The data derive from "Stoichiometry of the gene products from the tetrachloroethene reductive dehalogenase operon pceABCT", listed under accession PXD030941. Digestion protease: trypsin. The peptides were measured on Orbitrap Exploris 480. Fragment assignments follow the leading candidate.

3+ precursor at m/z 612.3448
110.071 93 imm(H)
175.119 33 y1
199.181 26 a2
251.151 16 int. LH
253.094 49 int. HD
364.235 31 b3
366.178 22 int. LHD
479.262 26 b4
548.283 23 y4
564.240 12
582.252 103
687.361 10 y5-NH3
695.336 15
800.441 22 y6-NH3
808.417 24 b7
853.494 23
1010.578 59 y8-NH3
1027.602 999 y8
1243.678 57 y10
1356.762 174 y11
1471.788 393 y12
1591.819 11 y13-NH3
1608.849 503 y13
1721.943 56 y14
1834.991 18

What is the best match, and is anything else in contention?
  ILHDITDPLIRPFER, firm

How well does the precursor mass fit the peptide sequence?
Theoretical m/z 612.3440; mass error +1.3 ppm.